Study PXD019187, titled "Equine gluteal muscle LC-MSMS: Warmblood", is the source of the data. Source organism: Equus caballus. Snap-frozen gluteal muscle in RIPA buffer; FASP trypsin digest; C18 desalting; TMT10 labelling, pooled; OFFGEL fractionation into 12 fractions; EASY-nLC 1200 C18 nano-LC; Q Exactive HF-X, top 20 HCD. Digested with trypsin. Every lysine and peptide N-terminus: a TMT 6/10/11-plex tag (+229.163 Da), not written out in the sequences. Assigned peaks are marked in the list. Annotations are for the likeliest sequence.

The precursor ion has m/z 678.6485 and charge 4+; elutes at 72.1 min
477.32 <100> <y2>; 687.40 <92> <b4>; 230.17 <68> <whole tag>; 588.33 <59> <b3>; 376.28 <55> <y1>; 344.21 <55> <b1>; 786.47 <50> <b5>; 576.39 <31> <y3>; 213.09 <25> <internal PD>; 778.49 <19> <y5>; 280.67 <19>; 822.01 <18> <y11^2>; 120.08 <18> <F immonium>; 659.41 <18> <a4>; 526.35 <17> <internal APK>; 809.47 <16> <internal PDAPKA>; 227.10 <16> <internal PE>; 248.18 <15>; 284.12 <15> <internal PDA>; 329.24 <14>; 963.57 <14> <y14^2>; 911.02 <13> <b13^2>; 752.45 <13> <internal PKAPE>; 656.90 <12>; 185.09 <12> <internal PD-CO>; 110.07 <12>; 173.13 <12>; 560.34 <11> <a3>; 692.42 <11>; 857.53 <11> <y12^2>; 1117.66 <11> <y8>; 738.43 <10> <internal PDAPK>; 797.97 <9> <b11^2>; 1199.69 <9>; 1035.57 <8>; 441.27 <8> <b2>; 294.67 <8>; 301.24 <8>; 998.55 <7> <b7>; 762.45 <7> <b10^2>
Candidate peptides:
1. NPFVVPDAPKAPEITTVTK: 99%
Modified residues: only the fixed ones; Molecular formula: C117[13C]12H210N25[15N]3O34; Calculated mass: 2710.5878 Da; Precursor error: -8.4 ppm; Share of listed intensity explained: 86%; Bonds covered: 14 of 18; Protein: Titin (TTN, A0A5F5PKC5); Protein positions: 23622-23640; Protein's organism: Equus caballus; Neutral mass: 2710.565 Da; Residues the ladder does not order: P6-D7, P9-K10, P12-E13